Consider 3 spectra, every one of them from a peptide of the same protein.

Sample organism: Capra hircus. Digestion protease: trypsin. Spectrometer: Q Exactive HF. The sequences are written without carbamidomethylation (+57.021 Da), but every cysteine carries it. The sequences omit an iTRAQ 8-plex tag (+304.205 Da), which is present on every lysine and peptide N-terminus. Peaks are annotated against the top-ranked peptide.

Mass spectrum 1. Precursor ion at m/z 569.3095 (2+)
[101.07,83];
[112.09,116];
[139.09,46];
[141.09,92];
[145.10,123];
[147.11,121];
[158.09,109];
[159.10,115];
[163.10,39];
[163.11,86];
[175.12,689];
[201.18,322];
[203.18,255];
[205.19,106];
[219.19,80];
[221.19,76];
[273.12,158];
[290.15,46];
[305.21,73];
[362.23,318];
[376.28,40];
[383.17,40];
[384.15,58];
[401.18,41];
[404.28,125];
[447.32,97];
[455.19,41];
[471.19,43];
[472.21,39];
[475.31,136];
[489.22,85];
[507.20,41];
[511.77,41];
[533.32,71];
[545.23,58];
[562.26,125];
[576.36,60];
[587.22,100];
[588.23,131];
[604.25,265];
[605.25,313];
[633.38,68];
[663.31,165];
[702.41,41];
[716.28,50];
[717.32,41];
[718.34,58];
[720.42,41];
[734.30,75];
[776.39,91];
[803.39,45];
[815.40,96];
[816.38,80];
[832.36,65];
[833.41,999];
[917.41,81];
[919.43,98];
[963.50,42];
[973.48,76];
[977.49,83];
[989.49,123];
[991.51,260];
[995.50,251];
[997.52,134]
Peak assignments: 175.12 -> y1 | 290.15 -> y2 | 562.26 -> y5 | 663.31 -> y6 | 776.39 -> y7 | 362.23 -> b1 | 475.31 -> b2 | 576.36 -> b3 | 633.38 -> b4 | 720.42 -> b5 | 963.50 -> b7 | 158.09 -> y1-NH3 | 273.12 -> y2-NH3 | 401.18 -> y3-NH3 | 545.23 -> y5-NH3 | 702.41 -> b5-H2O | 447.32 -> a2 | 101.07 -> imm. Q | 112.09 -> imm. R-NH3 | 305.21 -> intact tag
Putative IDs:
* GLTGSQDR, 99%

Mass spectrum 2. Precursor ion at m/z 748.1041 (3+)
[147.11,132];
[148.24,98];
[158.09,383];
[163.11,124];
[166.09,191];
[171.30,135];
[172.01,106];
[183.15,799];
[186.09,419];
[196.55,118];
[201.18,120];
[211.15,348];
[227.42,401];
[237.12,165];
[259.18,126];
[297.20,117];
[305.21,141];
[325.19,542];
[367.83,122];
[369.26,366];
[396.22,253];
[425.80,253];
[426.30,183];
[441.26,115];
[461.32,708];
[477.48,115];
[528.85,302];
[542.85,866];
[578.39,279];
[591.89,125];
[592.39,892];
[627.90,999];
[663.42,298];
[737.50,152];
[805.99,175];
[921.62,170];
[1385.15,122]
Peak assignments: 166.09 -> y1 | 237.12 -> y2 | 737.50 -> b1 | 369.26 -> b1^2+ | 425.80 -> b2^2+ | 921.62 -> b3 | 461.32 -> b3^2+ | 542.85 -> b4^2+ | 592.39 -> b5^2+ | 627.90 -> b6^2+ | 663.42 -> b7^2+ | 805.99 -> b10^2+ | 158.09 -> internal NA-CO | 186.09 -> internal NA | 325.19 -> internal PIN | 396.22 -> internal APIN
Putative IDs:
* KLAYVAAGDLAPINAF, 99%

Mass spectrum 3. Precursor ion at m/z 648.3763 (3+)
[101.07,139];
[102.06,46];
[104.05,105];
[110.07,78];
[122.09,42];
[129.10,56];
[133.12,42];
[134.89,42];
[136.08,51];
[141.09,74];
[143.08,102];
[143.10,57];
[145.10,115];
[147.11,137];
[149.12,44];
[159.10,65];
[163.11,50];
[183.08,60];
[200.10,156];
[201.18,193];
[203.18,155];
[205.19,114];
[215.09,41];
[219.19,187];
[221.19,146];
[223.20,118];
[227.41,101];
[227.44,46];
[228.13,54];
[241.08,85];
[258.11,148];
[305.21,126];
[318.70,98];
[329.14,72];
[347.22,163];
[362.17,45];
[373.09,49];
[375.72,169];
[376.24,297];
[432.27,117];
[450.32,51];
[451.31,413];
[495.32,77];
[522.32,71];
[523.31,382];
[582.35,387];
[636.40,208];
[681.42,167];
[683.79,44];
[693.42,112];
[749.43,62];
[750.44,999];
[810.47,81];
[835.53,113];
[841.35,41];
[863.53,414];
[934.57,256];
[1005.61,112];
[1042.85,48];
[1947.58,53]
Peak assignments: 451.31 -> y1 | 582.35 -> y2 | 681.42 -> y3 | 810.47 -> y4 | 376.24 -> b1 | 523.31 -> b2 | 636.40 -> b3 | 693.42 -> b4 | 750.44 -> b5 | 863.53 -> b6 | 934.57 -> b7 | 1005.61 -> b8 | 495.32 -> a2 | 835.53 -> a6 | 143.08 -> internal AA | 200.10 -> internal AQ | 329.14 -> internal AQE | 101.07 -> imm. Q | 102.06 -> imm. E | 104.05 -> imm. M | 305.21 -> intact tag
Putative IDs:
* AFIGGLAAQEVMK, 99%

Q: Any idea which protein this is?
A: Ubiquitin-like modifier-activating enzyme 1 (UBA1, A0A452FHX6).

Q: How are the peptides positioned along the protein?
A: KLAYVAAGDLAPINAF (493-508), AFIGGLAAQEVMK (507-519), GLTGSQDR (885-892).

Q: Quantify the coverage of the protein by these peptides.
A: 35 of its 1166 residues (3%).